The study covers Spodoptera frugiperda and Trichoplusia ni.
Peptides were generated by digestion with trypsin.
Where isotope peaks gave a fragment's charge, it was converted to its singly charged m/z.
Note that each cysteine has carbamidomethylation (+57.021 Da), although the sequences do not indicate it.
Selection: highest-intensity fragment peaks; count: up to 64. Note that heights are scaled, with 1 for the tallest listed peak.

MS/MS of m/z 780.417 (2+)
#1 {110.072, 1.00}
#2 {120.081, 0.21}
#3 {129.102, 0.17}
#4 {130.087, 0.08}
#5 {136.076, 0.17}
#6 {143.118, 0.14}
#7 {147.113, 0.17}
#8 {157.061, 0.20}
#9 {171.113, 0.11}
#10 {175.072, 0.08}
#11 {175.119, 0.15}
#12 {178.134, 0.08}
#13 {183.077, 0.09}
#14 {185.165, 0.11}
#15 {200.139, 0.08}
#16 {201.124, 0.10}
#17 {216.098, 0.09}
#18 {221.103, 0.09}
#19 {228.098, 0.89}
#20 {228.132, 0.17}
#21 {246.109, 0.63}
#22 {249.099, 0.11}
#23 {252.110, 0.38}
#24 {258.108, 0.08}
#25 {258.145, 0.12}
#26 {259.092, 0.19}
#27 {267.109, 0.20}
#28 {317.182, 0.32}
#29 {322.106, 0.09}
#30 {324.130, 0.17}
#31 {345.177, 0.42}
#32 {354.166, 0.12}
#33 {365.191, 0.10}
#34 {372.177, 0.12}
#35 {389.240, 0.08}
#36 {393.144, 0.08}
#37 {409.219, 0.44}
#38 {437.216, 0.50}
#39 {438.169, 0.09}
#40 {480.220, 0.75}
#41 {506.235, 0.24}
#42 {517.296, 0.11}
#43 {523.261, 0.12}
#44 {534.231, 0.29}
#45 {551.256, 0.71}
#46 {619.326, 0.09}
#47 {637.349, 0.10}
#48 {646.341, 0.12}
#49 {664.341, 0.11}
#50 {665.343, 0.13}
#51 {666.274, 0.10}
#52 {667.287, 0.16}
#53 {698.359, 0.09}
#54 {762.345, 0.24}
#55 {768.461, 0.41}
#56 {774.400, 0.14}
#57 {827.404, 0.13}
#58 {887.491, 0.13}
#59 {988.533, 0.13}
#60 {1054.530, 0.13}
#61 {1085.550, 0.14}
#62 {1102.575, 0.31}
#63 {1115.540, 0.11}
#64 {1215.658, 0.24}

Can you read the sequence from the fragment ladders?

Converting the precursor at m/z 780.417 (2+) to neutral mass gives 1558.819 Da.

y fragments, read from the C-terminus, starting with one water and one proton (19.018):
y1 147.113: +128.095 = K
y3 389.240: +242.127 = a gap, perhaps E + L/I, or K + N
y4 517.296: +128.056 = Q
y5 646.341: +129.045 = E
y6 774.400: +128.059 = Q
y7 887.491: +113.091 = L/I
y8 988.533: +101.042 = T
y9 1102.575: +114.042 = N
y10 1215.658: +113.083 = L/I
Beyond the last y ion, up to the whole peptide (MH+): 344.17 = a gap that this step does not resolve

b ladder (N-terminus first), start = proton (1.007):
b2 175.072: +174.065 = tentatively S + S
b3 246.109: +71.037 = A
b4 345.177: +99.068 = V

These steps get as far as [gap 174.065]AVLNTLQEQ[gap 242.127]K, leaving the gaps open. L is written for L/I.

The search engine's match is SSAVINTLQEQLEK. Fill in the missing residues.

SS accounts for the 174.065 gap (calc. 174.064).
LE accounts for the 242.127 gap (calc. 242.127).
Peptide mass: 1558.820 Da (calculated).

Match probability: 99%
Fragment assignments: 129.102 [y1-H2O], 130.087 [y1-NH3], 147.113 [y1], 157.061 [b2-H2O], 175.072 [b2], 228.098 [b3-H2O], 246.109 [b3], 258.145 [y2-H2O], 317.182 [a4], 345.177 [b4], 389.240 [y3], 517.296 [y4], 646.341 [y5], 774.400 [y6], 887.491 [y7], 988.533 [y8], 1085.550 [y9-NH3], 1102.575 [y9], 1215.658 [y10]